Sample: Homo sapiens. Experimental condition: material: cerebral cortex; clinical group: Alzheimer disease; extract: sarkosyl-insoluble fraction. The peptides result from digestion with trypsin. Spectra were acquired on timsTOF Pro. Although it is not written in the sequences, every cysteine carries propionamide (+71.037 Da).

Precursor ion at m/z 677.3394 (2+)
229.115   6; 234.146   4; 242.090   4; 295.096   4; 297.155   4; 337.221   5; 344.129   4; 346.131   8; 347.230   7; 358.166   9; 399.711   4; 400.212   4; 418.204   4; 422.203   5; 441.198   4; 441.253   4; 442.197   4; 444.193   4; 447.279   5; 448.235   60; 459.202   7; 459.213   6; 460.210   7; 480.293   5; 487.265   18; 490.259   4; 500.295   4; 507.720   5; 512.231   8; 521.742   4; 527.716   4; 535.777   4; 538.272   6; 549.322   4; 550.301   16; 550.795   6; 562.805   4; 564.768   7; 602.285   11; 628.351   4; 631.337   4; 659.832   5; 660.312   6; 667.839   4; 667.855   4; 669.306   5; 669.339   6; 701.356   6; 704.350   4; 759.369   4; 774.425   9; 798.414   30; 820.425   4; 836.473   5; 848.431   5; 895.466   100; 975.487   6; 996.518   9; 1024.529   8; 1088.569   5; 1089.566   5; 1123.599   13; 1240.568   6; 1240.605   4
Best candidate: IDETPPVDQPSR
Chance of being right: 0.99
Modified residues: none | Formula: C57H92N16O22 | Calculated monoisotopic mass: 1352.6572 Da | Precursor error: +5.2 ppm | Bond coverage: 8 of 11 | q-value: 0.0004 | Termini: one end was not made by the enzyme
Ion assignments: 487.265 y4; 602.285 y5 +D; 701.356 y6 +V; 798.414 y7 +P; 399.711 y7++; 895.466 y8 +P; 448.235 y8++; 996.518 y9 +T; 1240.568 y11 +DE; 229.115 b2 +ID; 358.166 b3 +E; 459.213 b4 +T; 441.198 b4-H2O